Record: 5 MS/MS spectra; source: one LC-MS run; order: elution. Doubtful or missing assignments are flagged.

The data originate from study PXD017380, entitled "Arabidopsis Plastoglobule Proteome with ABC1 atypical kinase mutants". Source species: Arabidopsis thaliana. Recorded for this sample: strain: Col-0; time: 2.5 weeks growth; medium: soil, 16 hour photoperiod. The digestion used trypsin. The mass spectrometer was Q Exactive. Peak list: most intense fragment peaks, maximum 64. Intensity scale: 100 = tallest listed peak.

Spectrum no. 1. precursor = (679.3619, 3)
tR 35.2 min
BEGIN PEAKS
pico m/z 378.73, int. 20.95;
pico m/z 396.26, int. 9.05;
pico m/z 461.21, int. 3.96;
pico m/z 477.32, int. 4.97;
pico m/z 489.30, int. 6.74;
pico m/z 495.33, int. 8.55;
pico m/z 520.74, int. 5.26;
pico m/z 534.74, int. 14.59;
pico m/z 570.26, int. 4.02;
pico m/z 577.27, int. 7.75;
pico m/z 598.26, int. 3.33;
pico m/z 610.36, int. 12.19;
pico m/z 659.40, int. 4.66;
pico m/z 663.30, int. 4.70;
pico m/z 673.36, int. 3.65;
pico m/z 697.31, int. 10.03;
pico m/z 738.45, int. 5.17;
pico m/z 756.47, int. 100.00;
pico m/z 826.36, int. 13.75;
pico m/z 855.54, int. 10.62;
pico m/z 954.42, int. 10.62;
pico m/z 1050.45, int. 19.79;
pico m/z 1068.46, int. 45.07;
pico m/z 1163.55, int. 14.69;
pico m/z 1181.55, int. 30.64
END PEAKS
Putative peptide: M[Oxidation]VDVLVEQNIVPGIKVDK and an aluminium ion in place of three protons (+23.958 Da), position not fixed by the fragments
Match probability: 90%
Peaks accounted for: y7++ = 378.73 | internal PGIK = 396.26 | y4 = 489.30 | internal PGIKV = 495.33 | b5 = 598.26 | internal PGIKVD = 610.36 | y6 = 659.40 | parent-H2O+++ = 673.36 | b6 = 697.31 | y7-H2O = 738.45 | y7 = 756.47 | b7 = 826.36 | y8 = 855.54 | b8 = 954.42 | b9-H2O = 1050.45 | b9 = 1068.46 | b10-H2O = 1163.55 | b10 = 1181.55

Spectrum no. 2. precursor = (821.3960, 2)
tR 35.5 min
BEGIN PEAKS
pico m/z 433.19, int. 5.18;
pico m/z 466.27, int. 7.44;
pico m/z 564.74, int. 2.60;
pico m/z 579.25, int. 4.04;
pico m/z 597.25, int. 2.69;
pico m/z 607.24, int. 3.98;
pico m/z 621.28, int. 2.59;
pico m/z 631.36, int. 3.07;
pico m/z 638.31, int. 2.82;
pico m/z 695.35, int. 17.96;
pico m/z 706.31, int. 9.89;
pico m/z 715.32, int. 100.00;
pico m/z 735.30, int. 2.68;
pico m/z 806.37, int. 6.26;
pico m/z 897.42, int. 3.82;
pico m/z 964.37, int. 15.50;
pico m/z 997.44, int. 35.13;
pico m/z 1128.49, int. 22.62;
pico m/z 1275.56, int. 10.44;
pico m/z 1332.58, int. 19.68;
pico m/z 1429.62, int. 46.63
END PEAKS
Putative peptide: VIPGFMC[Propionamide]QGGDFTAK
Match probability: 75%
Also possible: something unlisted (25%)
Peaks accounted for: internal PGFM = 433.19 | y4 = 466.27 | y10++ = 564.74 | internal PGFMC[Propionamide] = 607.24 | y6-NH3 = 621.28 | y6 = 638.31 | y7 = 695.35 | y13-H2O++ = 706.31 | y13++ = 715.32 | internal PGFMC[Propionamide]Q = 735.30 | y8-NH3 = 806.37 | y9 = 997.44 | y10 = 1128.49 | y11 = 1275.56 | y12 = 1332.58 | y13 = 1429.62

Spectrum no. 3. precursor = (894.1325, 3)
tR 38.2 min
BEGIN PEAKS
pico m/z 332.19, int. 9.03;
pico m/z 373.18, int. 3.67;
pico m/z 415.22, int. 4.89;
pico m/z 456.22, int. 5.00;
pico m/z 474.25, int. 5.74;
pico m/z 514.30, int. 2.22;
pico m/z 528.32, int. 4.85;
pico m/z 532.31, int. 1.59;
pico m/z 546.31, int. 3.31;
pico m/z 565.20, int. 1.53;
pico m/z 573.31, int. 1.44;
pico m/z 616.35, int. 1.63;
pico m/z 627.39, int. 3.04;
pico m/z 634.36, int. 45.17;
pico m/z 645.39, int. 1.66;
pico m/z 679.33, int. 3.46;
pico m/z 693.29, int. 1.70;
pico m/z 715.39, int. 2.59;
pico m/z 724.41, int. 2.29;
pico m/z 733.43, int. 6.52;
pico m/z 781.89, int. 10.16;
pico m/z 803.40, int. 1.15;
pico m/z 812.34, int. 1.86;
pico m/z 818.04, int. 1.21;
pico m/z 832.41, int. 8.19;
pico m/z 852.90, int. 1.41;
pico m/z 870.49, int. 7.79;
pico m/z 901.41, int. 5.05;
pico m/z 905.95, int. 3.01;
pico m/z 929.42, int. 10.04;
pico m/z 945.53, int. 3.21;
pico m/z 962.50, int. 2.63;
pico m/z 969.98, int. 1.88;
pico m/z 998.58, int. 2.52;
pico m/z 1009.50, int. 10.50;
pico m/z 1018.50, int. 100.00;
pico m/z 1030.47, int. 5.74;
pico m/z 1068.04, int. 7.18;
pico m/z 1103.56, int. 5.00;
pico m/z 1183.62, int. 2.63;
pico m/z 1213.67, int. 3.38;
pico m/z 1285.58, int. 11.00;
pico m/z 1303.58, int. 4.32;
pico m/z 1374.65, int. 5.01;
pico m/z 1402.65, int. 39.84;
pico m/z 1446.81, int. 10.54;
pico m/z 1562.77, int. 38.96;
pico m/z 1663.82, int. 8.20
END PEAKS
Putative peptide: TILFAVPGAFTPTC[Trioxidation]SQKHVPGFVSK
Match probability: 40%
Also possible: something unlisted (60%)
Peaks accounted for: b5-H2O = 528.32 | internal PTC[Trioxidation]SQ = 565.20 | y6-H2O = 616.35 | b6-H2O = 627.39 | y6 = 634.36 | b6 = 645.39 | internal PTC[Trioxidation]SQK = 693.29 | y7 = 733.43 | y14++ = 781.89 | y15++ = 832.41 | y8 = 870.49 | b17++ = 905.95 | y18++ = 969.98 | y9 = 998.58 | y19-H2O++ = 1009.50 | y19++ = 1018.50 | y20++ = 1068.04 | y21++ = 1103.56 | y11 = 1213.67 | y14 = 1562.77 | y15 = 1663.82

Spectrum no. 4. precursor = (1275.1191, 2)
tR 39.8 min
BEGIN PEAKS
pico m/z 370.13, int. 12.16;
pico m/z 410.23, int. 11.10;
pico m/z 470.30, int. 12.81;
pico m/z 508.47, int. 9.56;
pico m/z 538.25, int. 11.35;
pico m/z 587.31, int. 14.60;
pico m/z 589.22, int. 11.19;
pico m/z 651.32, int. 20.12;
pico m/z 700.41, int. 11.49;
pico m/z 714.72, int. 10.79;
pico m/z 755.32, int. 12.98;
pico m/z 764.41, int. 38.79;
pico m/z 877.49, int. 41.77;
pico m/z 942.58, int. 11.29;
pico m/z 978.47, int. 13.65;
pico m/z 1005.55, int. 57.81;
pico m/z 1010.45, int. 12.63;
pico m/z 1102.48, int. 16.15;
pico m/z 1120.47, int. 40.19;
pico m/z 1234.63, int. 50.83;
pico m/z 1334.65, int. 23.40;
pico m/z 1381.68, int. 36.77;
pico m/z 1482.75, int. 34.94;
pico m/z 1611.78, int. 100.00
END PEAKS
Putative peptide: IIKDFM[Oxidation]IQGGDFTEGNGTGGISIY
Match probability: 90%
Peaks accounted for: b4 = 470.30 | b6-CH4SO = 700.41 | b6 = 764.41 | b7 = 877.49 | b8 = 1005.55 | b11 = 1234.63 | b12 = 1381.68 | b13 = 1482.75 | b14 = 1611.78

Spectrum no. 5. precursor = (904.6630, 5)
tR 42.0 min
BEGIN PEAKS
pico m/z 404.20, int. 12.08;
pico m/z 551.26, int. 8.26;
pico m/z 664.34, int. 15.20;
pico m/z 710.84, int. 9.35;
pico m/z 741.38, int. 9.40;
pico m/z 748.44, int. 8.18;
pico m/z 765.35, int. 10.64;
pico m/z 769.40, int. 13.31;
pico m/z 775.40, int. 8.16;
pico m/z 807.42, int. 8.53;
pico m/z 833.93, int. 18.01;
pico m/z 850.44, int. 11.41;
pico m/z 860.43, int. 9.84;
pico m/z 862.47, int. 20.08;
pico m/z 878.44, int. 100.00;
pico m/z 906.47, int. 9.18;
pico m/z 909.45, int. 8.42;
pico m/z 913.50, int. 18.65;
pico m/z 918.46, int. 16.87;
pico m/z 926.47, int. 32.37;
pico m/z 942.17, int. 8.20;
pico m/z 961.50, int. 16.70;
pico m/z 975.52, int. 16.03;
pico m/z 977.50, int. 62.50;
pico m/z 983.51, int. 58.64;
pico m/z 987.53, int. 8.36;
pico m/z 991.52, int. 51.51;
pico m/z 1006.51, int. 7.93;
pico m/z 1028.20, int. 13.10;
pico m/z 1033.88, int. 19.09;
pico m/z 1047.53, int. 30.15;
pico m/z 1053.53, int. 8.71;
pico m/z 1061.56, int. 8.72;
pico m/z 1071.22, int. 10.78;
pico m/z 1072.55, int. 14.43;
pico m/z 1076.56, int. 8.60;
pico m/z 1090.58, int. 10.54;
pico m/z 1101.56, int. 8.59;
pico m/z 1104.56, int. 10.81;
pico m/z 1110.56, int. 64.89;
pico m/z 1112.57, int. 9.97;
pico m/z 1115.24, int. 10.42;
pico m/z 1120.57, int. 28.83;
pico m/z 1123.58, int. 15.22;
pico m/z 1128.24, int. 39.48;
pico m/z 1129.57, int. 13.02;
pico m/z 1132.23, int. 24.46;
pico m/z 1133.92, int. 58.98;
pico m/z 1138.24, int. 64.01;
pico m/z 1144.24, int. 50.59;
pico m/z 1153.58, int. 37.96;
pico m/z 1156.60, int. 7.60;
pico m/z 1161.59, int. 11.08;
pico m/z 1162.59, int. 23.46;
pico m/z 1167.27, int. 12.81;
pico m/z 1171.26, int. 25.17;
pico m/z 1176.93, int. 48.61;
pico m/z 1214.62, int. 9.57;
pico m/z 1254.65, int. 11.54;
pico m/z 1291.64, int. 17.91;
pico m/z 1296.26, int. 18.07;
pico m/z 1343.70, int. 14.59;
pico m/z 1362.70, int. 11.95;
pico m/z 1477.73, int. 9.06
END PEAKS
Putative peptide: LGEHNIDVLEGNEQFINAAKIIT[Formyl]HPNFNGNTLDNDIM[Oxidation]LIK
Match probability: 20%
Also possible: LGEHNIDVLEGNEQFINAAK[Formyl]IITHPNFNGNTLDNDIM[Oxidation]LIK (10%); something unlisted (70%)
The site of the modification is ambiguous.
Peaks accounted for under the best match: b5 = 551.26 | b6 = 664.34 | b13++ = 710.84 | y6 = 748.44 | b21+++ = 769.40 | b8-H2O = 860.43 | y7 = 862.47 | b8 = 878.44 | y16-NH3++ = 909.45 | y8-CH4SO = 913.50 | y25+++ = 942.17 | y8 = 977.50 | b9 = 991.52 | y27+++ = 1033.88 | y9 = 1090.58 | b10 = 1120.57 | y30+++ = 1133.92 | b21++ = 1153.58 | y31+++ = 1176.93 | y32+++ = 1214.62 | y22-H2O++ = 1254.65 | b12 = 1291.64 | y12 = 1362.70